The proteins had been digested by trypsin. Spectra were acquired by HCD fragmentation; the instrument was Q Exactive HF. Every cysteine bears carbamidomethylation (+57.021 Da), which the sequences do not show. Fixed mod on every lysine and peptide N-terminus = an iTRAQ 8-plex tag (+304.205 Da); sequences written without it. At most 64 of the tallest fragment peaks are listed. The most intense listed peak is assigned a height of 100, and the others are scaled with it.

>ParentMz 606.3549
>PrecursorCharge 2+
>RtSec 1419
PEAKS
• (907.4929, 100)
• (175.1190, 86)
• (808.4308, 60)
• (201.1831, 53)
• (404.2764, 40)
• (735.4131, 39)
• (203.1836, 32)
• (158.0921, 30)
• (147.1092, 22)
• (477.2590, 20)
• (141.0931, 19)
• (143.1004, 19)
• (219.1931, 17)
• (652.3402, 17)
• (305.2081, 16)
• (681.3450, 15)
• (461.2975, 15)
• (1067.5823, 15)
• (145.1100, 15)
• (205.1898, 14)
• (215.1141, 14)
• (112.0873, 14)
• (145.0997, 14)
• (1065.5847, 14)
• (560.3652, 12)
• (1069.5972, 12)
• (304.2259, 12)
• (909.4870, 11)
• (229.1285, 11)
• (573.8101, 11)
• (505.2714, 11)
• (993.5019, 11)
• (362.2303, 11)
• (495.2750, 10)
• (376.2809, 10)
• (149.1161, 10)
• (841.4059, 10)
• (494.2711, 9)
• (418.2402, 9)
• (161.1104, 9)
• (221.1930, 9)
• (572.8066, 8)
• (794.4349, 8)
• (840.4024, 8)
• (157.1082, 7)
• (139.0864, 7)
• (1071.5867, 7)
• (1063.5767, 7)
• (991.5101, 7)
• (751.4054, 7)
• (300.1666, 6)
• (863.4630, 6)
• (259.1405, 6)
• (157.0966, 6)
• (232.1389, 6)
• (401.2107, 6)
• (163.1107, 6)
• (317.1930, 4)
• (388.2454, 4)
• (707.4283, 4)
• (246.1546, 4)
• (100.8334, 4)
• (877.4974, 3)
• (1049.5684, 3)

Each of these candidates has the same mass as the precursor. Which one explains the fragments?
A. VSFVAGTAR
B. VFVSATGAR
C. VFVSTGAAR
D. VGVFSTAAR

D, peptide VGVFSTAAR. How many b and y ions match? 4 for A, 4 for B, 5 for C and 12 for D.

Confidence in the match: secure
Assigned peaks: [(112.0873, "immonium R-NH3"), (157.1082, "y1-H2O"), (158.0921, "y1-NH3"), (175.1190, "y1"), (229.1285, "y2-NH3"), (246.1546, "y2"), (300.1666, "y3-NH3"), (317.1930, "y3"), (376.2809, "a1"), (401.2107, "y4-NH3"), (404.2764, "b1"), (418.2402, "y4"), (461.2975, "b2"), (505.2714, "y5"), (560.3652, "b3"), (652.3402, "y6"), (707.4283, "b4"), (751.4054, "y7"), (808.4308, "y8"), (877.4974, "b6-H2O")]